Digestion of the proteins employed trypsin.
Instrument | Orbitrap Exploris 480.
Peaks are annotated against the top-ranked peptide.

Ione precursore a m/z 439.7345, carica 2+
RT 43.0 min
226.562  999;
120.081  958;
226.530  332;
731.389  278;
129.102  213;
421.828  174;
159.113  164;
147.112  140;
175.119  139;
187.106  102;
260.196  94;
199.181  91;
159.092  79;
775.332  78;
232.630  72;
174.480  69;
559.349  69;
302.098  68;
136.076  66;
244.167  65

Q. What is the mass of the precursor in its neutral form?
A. By the relation M = (m/z − 1.00728) × 2, M is 877.454 Da.

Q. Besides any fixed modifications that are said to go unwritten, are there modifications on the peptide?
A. No, none.

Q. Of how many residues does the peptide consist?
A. Residue count: 8.

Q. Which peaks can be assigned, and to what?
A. 120.081 immonium F | 129.102 y1-H2O | 147.112 y1 | 260.196 y2 | 302.098 int DGE | 559.349 y5 | 731.389 y7

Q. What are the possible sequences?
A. FGDGELLK, 0.98

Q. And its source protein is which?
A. ATP-dependent 6-phosphofructokinase (DAEQUDRAFT_722099, A0A165T6N5, Daedalea quercina), residues 69 to 76 (not unique: other genes encoding it, 1).

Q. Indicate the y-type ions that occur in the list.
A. y1, y2, y5 and y7.

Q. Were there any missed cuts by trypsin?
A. None.